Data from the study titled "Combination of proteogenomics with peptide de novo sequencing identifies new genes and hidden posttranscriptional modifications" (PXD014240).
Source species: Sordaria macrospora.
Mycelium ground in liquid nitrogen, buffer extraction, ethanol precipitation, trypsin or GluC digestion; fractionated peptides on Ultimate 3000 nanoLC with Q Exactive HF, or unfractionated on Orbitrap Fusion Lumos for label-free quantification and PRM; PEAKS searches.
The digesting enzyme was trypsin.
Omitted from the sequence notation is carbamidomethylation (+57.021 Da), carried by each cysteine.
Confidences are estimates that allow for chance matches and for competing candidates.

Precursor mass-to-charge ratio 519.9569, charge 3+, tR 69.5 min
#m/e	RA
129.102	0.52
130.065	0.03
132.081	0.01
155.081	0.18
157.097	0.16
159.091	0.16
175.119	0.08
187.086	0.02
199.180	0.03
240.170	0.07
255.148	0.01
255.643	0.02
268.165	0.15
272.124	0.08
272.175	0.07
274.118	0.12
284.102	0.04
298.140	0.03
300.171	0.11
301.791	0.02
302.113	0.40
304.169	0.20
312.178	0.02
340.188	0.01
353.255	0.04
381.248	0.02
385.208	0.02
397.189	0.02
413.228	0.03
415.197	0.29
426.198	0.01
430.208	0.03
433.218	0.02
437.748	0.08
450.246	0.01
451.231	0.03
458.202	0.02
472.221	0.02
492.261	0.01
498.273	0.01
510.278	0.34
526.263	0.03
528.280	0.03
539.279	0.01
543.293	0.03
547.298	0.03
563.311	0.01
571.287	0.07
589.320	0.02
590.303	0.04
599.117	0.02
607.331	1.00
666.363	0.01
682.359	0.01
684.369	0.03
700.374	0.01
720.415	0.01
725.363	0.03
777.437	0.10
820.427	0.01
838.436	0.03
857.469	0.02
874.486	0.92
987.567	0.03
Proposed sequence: GVDWLIPGIPPTHR (99%)
Formula: C73H112N20O18
Calculated mass: 1556.8463 Da
Error: +1.6 ppm
Cleavages seen: 12 of 13
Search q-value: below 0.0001
From protein: Carboxymethylenebutenolidase (SMACR_07279, A0A8S8ZN25)
Protein positions: 359-372
Labelled peaks:
129.102  a2+
155.081  int PG
157.097  b2+
159.091  W immonium
175.119  y1+
255.643  y4++
268.165  int IPG
272.124  b3+
272.175  int WL-CO
274.118  int DW-CO
300.171  int WL
302.113  int DW
304.169  y5++
312.178  y2+
381.248  int LIPG
413.228  y3+
415.197  int DWL
430.208  a4+
433.218  int PPTH
437.748  y8++
458.202  b4+
510.278  y4+
528.280  int DWLI
543.293  a5+
571.287  b5+
589.320  y5-H2O+
590.303  y5-NH3+
607.331  y5+
666.363  b6-H2O+
684.369  b6+
720.415  y6+
777.437  y7+
820.427  b8-H2O+
857.469  y8-NH3+
874.486  y8+
987.567  y9+